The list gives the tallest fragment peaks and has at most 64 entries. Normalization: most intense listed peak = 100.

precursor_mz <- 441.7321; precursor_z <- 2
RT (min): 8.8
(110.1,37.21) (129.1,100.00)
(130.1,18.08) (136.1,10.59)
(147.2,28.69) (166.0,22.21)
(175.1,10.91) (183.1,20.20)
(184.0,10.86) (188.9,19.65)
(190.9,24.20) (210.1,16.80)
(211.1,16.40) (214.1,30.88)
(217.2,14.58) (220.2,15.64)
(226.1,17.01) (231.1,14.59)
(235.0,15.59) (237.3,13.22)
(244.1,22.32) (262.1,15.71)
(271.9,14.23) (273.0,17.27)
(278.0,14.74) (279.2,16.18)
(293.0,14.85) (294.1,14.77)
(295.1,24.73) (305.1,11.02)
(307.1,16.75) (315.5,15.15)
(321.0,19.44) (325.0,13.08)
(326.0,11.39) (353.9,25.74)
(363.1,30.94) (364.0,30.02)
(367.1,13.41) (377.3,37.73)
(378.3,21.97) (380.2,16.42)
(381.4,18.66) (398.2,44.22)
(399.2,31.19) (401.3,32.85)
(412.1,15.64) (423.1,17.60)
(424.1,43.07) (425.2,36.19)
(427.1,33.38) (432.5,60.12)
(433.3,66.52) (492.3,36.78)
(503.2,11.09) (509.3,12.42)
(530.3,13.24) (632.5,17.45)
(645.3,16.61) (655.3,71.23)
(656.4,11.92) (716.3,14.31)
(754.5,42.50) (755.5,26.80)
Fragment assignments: y_1-H2O+ 129.1, y_5+ 655.3, parent-H2O++ 432.5, y_6+ 754.5, y_4+ 492.3, y_3+ 363.1, y_1+ 147.2, y_6+ isotope 755.5, y_2-H2O+ 244.1, b_2-H2O+ 210.1, y_2+ 262.1, y_5+ isotope 656.4, Imm-Y 136.1
Best hit: KVYETDK - almost certain, 99%
Mods: none; Calculated monoisotopic mass: 881.4494 Da; Precursor error: +0.2 ppm; Bonds covered: 6 of 6; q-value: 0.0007; Source protein: Histidine triad (HIT) protein (Ccel_2095, B8I407); Protein positions: 18-24; Precursor neutral mass: 881.450 Da; Order not shown by the fragments: none

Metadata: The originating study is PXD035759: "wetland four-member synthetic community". Sample details: organism: Ruminiclostridium cellulolyticum + Desulfovibrio vulgaris + Methanospirillum hungatei + Methanosaeta concilii; strain: H10 + Hildenborough + JF-1 + GP6; material: cells (quad-culture cell pellet); medium: modified VM medium with 10 g/L cellulose. The proteins had been digested by trypsin. Acquisition details: instrument LTQ Orbitrap Elite, fragmentation HCD. Fragments were measured at unit resolution, so match them within 0.5 m/z.